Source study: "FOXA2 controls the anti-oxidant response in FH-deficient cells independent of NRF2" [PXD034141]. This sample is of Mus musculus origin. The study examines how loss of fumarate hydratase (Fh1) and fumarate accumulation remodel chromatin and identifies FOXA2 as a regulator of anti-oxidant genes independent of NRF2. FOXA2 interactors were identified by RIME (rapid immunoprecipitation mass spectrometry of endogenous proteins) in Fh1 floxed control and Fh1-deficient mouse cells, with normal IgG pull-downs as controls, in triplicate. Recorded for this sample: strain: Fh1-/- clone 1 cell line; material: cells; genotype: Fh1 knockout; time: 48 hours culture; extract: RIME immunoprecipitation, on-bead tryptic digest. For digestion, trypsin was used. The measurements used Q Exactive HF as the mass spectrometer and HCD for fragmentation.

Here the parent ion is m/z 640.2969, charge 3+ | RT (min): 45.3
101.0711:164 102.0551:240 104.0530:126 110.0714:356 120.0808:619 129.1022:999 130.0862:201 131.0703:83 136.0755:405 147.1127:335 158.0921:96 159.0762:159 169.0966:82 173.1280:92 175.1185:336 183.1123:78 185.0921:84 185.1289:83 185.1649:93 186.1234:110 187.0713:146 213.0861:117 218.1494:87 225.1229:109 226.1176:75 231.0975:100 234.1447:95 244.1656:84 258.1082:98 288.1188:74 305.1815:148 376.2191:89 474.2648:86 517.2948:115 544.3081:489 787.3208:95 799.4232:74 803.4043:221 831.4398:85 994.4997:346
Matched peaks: 147.11 [y1], 305.18 [y3], 376.22 [y4], 544.31 [y6], 803.40 [y9], 187.07 [b2], 258.11 [b3], 787.32 [b8], 129.10 [y1-H2O], 130.09 [y1-NH3], 186.12 [y2-H2O], 159.08 [a2], 288.12 [int. TEG], 101.07 [imm(Q)], 102.06 [imm(E)], 104.05 [imm(M)]
Peptide call: N(deam)AASQQDAVTEGAMPAATGK - 90%
Mods: deamidation on N1
Matched intensity: 49%
Backbone bonds with an ion: 8 of 19
Observed mass: 1917.869 Da